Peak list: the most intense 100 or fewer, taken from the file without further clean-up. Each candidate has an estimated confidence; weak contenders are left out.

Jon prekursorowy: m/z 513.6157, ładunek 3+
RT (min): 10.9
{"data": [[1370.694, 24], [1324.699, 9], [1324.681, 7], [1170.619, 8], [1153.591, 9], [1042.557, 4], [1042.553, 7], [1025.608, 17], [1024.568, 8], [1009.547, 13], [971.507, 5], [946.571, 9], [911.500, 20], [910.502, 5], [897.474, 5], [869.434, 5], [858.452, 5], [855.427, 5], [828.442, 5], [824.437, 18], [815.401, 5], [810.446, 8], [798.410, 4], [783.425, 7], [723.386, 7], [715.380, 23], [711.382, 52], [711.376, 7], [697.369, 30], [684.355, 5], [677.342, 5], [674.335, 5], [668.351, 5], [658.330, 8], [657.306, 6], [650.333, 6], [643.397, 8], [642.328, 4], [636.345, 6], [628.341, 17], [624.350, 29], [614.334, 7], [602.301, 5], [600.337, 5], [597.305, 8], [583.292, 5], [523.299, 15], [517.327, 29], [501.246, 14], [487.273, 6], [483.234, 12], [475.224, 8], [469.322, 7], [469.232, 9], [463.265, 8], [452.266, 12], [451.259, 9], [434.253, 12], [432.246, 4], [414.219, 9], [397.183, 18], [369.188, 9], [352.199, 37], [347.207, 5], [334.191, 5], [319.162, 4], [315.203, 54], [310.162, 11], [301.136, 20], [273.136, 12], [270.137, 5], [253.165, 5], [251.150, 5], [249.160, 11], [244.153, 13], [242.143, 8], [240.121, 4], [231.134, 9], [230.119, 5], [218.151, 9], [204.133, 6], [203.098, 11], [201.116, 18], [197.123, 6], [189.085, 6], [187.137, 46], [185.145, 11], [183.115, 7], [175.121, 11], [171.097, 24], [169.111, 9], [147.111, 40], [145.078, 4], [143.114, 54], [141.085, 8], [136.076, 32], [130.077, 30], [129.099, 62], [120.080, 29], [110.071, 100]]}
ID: TIHYISLSTAHPAK (very strong)
PTMs: none | Calculated monoisotopic mass: 1537.8253 Da | Matched intensity: 37% | Backbone bonds with an ion: 12 of 13 | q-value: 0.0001 | Neutral mass: 1537.825 Da | Order not fixed by the main ion series: T1-I2
Marked peaks: y1 +K (147.111), y2 +A (218.151), y3 +P (315.203), y4 +H (452.266), y5 +A (523.299), y6 +T (624.350), y7 +S (711.376), y9 +SL (911.500), y10 +I (1024.568), y12 +HY (1324.699), b3 +TIH (352.199), b5 +YI (628.341), b6 +S (715.380), y4-H2O (434.253), y11-NH3 (1170.619), b3-H2O (334.191), b6-H2O (697.369), b7-H2O (810.446), b8-H2O (897.474), int. STAH (397.183), int. HYIS (501.246), imm. H (110.071), imm. Y (136.076)

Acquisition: The digesting enzyme was trypsin.